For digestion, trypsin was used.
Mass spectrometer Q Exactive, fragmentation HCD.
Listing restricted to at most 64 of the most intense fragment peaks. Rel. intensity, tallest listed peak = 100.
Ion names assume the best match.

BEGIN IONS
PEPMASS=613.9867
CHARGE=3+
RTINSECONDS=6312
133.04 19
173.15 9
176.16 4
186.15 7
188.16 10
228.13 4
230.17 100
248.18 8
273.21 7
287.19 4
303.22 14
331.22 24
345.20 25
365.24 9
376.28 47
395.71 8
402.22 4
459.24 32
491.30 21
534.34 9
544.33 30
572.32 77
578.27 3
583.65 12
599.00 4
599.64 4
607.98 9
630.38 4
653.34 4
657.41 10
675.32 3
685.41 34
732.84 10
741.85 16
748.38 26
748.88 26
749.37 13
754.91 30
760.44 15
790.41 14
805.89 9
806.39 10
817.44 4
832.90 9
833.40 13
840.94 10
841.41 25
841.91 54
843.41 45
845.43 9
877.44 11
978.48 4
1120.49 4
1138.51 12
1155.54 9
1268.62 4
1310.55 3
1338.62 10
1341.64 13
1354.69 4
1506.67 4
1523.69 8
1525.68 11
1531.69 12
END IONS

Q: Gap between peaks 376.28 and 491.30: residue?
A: A difference of 115.02 is observed; it matches aspartate (D), residue mass 115.03.

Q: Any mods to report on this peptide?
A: Yes, list a TMT 6/10/11-plex tag on the N-terminus, carbamidomethylation on C6, carbamidomethylation on C9 and a TMT 6/10/11-plex tag on K12.

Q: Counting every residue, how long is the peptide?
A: Its length is 12 residues.

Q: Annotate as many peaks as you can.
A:
- y1, 376.28
- y2, 491.30
- y7, 1155.54
- y7^2, 578.27
- y8, 1268.62
- y11^2, 748.38
- b1, 345.20
- b2, 402.22
- b3, 459.24
- b4, 572.32
- b5, 685.41
- b6, 845.43
- b10^2, 675.32
- b11^2, 732.84
- y3-NH3, 630.38
- y4-NH3, 790.41
- y4-NH3^2, 395.71
- y5-NH3, 877.44
- y6-NH3, 978.48
- y7-NH3, 1138.51
- a4, 544.33
- a5, 657.41
- a6, 817.44
- precursor-H2O^3, 607.98
- internal GGL, 228.13
- imm(C(cam)), 133.04
- cleaved tag, 230.17
- y11^2 13C, 748.88

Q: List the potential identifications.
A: [TMT6plex]-DGGLIC[Carbamidomethyl]TSC[Carbamidomethyl]RDK[TMT6plex]
ID confidence: 99%